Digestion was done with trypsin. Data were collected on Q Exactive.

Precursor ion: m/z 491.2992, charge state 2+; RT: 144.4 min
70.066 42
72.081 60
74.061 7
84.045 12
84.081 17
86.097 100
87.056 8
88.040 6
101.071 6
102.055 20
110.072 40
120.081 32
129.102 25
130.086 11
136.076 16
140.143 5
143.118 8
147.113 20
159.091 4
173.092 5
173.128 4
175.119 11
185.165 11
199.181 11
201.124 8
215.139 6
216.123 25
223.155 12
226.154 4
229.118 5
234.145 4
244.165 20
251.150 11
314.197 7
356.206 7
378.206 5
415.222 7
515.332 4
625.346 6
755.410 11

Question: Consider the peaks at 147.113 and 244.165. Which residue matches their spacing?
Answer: gap=97.052; residue=proline (P); residue mass=97.053

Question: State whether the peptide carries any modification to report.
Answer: No modification to report.

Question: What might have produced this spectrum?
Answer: HLFLNLPK
Confidence: almost certain, 99%
Also possible: none found

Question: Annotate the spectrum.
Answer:
  70.066 imm. P
  84.081 imm. K-NH3
  86.097 imm. L/I
  87.056 imm. N
  110.072 imm. H
  120.081 imm. F
  129.102 y1-H2O+
  130.086 y1-NH3+
  147.113 y1+
  223.155 a2+
  226.154 y2-H2O+
  244.165 y2+
  251.150 b2+
  625.346 b5+

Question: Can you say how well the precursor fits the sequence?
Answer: m/z calculated: 491.2976. Resulting error: +3.2 ppm.

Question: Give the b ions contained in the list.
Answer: b2 and b5.

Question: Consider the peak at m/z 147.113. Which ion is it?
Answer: m/z 147.113 = y1+; the last residue (K), charge 1+.